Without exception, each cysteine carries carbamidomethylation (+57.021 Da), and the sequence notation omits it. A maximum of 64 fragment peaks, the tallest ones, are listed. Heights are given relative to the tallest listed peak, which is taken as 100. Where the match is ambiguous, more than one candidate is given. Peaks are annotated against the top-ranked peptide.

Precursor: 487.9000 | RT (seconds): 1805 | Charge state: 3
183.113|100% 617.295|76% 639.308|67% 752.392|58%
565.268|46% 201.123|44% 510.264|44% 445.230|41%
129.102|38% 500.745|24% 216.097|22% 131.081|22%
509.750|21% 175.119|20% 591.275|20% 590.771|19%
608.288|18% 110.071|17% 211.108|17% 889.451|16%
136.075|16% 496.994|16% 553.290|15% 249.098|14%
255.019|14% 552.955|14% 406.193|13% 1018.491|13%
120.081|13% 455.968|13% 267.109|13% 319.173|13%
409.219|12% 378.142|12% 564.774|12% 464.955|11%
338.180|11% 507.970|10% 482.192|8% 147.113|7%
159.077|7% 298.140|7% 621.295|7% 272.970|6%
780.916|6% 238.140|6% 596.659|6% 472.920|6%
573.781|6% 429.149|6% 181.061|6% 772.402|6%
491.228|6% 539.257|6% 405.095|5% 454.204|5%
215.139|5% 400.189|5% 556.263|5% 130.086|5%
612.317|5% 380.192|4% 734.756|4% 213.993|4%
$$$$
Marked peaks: 175.119 = y1 +R | 338.180 = y2 +Y | 409.219 = y3 +A | 510.264 = y4 +T | 639.308 = y5 +E | 752.392 = y6 +I | 889.451 = y7 +H | 445.230 = y7²⁺ | 1018.491 = y8 +E | 509.750 = y8²⁺ | 573.781 = y9²⁺ +Q | 617.295 = y10²⁺ +S | 621.295 = y5-H2O | 500.745 = y8-H2O²⁺ | 564.774 = y9-H2O²⁺ | 565.268 = y9-NH3²⁺ | 608.288 = y10-H2O²⁺ | 211.108 = b2-H2O | 298.140 = b3-H2O | 201.123 = a2 | 216.097 = internal-SQ | 249.098 = internal-EH-H2O | 267.109 = internal-EH | 380.192 = internal-EHI | 110.071 = Imm-H | 136.075 = Imm-Y
Possible sequences:
* EVSQEHIETAYR (confidence 0.90)
Modifications: none
Calculated monoisotopic mass: 1460.6896 Da
From protein: Ubiquitin carboxyl-terminal hydrolase 48 (USP48, Q86UV5)
Location: 22-33
Organism: Homo sapiens
Order taken from the database: E1-V2

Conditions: Species of origin: Homo sapiens. Dissociation method: HCD.